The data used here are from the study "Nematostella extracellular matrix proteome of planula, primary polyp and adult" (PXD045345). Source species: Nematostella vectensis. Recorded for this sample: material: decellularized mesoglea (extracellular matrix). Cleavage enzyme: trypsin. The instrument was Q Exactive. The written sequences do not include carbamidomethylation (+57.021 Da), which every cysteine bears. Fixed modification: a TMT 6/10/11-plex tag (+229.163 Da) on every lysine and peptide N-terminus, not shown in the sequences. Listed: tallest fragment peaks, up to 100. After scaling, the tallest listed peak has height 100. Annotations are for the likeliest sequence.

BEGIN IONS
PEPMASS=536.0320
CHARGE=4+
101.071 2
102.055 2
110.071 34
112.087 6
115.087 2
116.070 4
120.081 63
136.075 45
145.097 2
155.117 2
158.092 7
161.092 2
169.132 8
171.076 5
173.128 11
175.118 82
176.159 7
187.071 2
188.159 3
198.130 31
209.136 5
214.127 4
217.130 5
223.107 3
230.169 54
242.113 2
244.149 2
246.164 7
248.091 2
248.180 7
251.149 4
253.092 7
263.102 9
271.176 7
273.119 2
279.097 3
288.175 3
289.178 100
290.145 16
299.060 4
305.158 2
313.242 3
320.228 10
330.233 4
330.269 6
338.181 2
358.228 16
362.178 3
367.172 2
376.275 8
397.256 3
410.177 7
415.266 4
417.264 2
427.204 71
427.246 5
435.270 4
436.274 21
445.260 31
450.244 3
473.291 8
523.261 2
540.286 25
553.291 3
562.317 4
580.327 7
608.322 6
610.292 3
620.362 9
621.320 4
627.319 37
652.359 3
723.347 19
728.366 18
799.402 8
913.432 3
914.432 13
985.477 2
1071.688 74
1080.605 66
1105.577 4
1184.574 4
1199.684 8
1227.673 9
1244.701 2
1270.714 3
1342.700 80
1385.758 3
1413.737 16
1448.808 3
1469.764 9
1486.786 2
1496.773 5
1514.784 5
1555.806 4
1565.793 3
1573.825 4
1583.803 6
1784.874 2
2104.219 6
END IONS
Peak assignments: 175.118: y(1) +R | 290.145: y(2) +D | 427.204: y(3) +H | 540.286: y(4) +L | 627.319: y(5) +S | 728.366: y(6) +T | 799.402: y(7) +A | 914.432: y(8) +D | 358.228: b(1) +Q | 445.260: b(2) +S | 608.322: b(3) +Y | 723.347: b(4) +D | 1080.605: b(5) +K | 1227.673: b(6) +F | 1342.700: b(7) +D | 1413.737: b(8) +A | 1514.784: b(9) +T | 158.092: y(1)-NH3 | 273.119: y(2)-NH3 | 410.177: y(3)-NH3 | 523.261: y(4)-NH3 | 610.292: y(5)-NH3 | 305.158: y(5)-H2O++ | 427.246: b(2)-H2O | 1496.773: b(9)-H2O | 1583.803: b(10)-H2O | 330.233: a(1) | 417.264: a(2) | 580.327: a(3) | 1199.684: a(6) | 1486.786: a(9) | 187.071: int DA | 251.149: int LH | 253.092: int HD | 263.102: int FD | 279.097: int YD | 338.181: int SLH | 473.291: int DK | 620.362: int DKF | 101.071: imm(Q) | 110.071: imm(H) | 112.087: imm(R-NH3) | 120.081: imm(F) | 136.075: imm(Y) | 230.169: whole tag
First choice: QSYDKFDATSLHDR 99%
PTMs: only the fixed ones | Elemental formula: C88[13C]8H147N23[15N]2O30 | Theoretical neutral mass: 2140.0955 Da | Error: +1.6 ppm | Matched intensity: 65% | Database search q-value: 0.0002